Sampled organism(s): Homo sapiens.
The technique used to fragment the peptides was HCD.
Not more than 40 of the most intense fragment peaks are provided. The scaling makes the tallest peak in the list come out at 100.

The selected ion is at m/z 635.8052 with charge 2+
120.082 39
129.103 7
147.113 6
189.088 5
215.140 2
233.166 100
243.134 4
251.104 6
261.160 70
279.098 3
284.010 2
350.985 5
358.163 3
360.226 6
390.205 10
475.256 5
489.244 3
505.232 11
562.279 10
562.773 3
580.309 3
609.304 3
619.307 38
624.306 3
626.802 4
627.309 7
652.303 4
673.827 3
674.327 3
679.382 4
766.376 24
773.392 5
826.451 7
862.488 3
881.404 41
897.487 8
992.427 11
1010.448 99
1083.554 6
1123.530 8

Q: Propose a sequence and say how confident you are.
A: FLEDFGSDVNK, high, 99%

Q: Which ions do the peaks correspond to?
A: 120.082 [Imm-F] | 129.103 [y1-H2O] | 147.113 [y1] | 215.140 [int. LE-CO] | 233.166 [a2] | 243.134 [int. LE] | 261.160 [b2] | 358.163 [int. LED] | 360.226 [y3] | 390.205 [b3] | 475.256 [y4] | 505.232 [b4] | 619.307 [y6] | 624.306 [a5] | 626.802 [precursor-H2O++] | 652.303 [b5] | 766.376 [y7] | 881.404 [y8] | 1010.448 [b9] | 1123.530 [y10]